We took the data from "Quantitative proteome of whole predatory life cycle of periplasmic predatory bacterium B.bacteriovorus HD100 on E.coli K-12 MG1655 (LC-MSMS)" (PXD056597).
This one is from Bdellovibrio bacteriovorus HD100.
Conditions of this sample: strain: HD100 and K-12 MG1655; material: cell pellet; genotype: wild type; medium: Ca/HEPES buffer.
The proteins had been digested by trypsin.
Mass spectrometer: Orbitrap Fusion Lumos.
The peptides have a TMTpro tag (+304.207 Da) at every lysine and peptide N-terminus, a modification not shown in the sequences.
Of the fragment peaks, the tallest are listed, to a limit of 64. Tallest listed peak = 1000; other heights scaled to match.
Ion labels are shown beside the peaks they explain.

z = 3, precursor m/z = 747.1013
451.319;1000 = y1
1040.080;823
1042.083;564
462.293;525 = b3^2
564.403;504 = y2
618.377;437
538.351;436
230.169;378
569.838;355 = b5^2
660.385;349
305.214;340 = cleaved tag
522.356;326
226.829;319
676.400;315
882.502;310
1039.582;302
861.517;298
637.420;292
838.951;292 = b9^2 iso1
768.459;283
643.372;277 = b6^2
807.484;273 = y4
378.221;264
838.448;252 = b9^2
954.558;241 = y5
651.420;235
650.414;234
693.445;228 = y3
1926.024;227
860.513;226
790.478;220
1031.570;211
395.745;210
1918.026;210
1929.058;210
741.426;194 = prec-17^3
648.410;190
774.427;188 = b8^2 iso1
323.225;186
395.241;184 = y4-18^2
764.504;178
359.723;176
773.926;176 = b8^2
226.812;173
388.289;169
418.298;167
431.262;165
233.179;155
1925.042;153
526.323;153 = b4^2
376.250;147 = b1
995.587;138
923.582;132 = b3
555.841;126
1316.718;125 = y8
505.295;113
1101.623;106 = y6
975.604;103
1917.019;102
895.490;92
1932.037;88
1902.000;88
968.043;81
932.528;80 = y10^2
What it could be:
1) AKDQSFFNELK (confidence 0.99)
Modifications: only the fixed ones
Elemental formula: C84[13C]21H166N18[15N]6O28
Calculated monoisotopic mass: 2238.2830 Da
Intensity explained: 36%
Backbone bonds with an ion: 9 of 10
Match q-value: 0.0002
Source protein: Solute-binding protein family 3/N-terminal domain-containing protein (Bd0257, Q6MR42)
Residues: 115-125
Species: Bdellovibrio bacteriovorus
Stretches of unproven order: K2-D3